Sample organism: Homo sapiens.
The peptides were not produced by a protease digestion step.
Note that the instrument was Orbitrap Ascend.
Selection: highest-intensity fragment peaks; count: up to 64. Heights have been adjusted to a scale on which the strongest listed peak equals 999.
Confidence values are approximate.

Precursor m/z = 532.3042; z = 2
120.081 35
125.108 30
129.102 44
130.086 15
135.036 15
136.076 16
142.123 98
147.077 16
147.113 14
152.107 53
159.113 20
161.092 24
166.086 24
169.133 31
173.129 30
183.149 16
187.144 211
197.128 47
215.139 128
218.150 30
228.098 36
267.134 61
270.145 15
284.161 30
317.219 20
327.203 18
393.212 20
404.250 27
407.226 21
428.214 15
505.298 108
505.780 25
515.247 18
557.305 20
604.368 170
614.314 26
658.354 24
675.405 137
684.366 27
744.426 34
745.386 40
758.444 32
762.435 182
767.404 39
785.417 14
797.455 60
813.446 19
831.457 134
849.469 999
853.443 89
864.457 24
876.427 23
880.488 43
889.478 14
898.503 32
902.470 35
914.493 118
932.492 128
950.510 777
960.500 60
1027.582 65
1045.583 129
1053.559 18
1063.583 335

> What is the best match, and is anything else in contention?
1. LTSSAVTSVAK (0.99)

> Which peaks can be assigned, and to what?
{"849.47": "y9", "950.51": "y10", "187.14": "a2", "762.44": "y8", "604.37": "y6", "675.41": "y7", "831.46": "y9-H2O", "215.14": "b2", "505.30": "y5", "197.13": "b2-H2O", "129.10": "y1-H2O", "744.43": "y8-H2O", "218.15": "y2", "284.16": "b3-H2O", "404.25": "y4", "317.22": "y3", "130.09": "y1-NH3", "147.11": "y1"}

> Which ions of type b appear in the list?
b2.

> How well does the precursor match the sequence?
m/z (calc) = 532.3033; error = +1.7 ppm.